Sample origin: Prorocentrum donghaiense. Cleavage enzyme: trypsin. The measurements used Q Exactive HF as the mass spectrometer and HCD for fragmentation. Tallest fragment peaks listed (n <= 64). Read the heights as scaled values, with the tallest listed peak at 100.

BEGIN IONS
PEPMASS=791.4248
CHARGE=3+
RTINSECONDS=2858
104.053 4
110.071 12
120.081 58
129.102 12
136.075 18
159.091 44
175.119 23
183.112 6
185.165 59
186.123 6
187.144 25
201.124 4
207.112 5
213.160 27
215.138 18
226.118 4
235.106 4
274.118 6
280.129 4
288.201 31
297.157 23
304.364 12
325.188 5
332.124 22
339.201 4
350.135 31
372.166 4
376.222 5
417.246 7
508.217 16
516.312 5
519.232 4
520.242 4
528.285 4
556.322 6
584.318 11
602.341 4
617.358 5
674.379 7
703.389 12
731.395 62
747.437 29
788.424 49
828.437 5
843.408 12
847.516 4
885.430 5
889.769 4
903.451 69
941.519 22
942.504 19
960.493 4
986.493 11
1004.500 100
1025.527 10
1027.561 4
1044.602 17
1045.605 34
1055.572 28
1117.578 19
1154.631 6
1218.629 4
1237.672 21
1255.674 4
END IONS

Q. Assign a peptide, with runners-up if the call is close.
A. LVYAHFPINVTITN[+0.9840]GGGTVEIR (99%)

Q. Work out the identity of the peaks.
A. 110.07 is imm(H) | 120.08 is imm(F) | 136.08 is imm(Y) | 175.12 is y1 | 183.11 is internal-VT-H2O | 185.17 is a2 | 187.14 is internal-TI-CO | 201.12 is internal-VT | 207.11 is internal-YA-CO | 213.16 is b2 | 215.14 is internal-TI | 235.11 is internal-YA | 288.20 is y2 | 325.19 is internal-PIN | 372.17 is internal-YAH | 376.22 is b3 | 417.25 is y3 | 516.31 is y4 | 519.23 is internal-YAHF | 528.29 is b9++ | 556.32 is a5 | 584.32 is b5 | 617.36 is y5 | 674.38 is y6 | 703.39 is a6 | 731.40 is b6 | 788.42 is y8 | 828.44 is b7 | 885.43 is y9-H2O | 903.45 is y9 | 941.52 is b8 | 986.49 is y10-H2O | 1004.50 is y10 | 1055.57 is b9 | 1117.58 is y11 | 1154.63 is b10 | 1218.63 is y12 | 1237.67 is b11-H2O | 1255.67 is b11

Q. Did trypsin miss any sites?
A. There are none.

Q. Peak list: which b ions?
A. b2, b3, b5, b6, b7, b8, b9, b10 and b11.

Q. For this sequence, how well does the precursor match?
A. The theoretical m/z is 791.4251, which gives an error of -0.4 ppm.